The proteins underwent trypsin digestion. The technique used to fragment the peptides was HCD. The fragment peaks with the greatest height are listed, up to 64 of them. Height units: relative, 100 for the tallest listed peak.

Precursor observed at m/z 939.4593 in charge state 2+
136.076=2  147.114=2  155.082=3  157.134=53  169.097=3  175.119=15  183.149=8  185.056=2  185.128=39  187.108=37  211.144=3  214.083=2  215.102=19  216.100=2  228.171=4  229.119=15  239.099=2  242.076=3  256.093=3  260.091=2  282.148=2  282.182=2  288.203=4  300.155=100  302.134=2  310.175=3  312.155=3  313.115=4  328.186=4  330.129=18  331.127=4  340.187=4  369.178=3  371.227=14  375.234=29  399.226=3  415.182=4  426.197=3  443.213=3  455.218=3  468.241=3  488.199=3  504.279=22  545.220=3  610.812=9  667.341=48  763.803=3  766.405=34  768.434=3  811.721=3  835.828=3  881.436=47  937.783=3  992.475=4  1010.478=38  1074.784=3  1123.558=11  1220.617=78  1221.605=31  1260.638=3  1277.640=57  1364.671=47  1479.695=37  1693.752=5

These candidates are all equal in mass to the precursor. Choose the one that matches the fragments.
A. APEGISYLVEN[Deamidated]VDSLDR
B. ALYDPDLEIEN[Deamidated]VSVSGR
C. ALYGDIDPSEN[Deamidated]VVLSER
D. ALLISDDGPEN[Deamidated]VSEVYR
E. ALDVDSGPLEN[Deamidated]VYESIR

Answer: E, ALDVDSGPLEN[Deamidated]VYESIR. In terms of matched b and y ions, the counts are 3 for A, 2 for B, 3 for C, 2 for D and 17 for E.

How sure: 99%
Marked peaks:
| m/z | ion |
|---|---|
| 136.076 | Y immonium |
| 155.082 | internal-GP |
| 157.134 | a(2) |
| 175.119 | y(1) |
| 183.149 | internal-PL-CO |
| 185.128 | b(2) |
| 187.108 | internal-DV-CO |
| 211.144 | internal-PL |
| 215.102 | internal-DV |
| 229.119 | internal-LD |
| 282.148 | b(3)-H2O |
| 288.203 | y(2) |
| 300.155 | b(3) |
| 302.134 | internal-VDS |
| 328.186 | internal-LDV |
| 330.129 | internal-DVD |
| 340.187 | internal-PLE |
| 371.227 | a(4) |
| 375.234 | y(3) |
| 399.226 | b(4) |
| 443.213 | internal-LDVD |
| 504.279 | y(4) |
| 610.812 | y(10)²⁺ |
| 667.341 | y(5) |
| 766.405 | y(6) |
| 881.436 | y(7) |
| 992.475 | y(8)-H2O |
| 1010.478 | y(8) |
| 1123.558 | y(9) |
| 1220.617 | y(10) |
| 1277.640 | y(11) |
| 1364.671 | y(12) |
| 1479.695 | y(13) |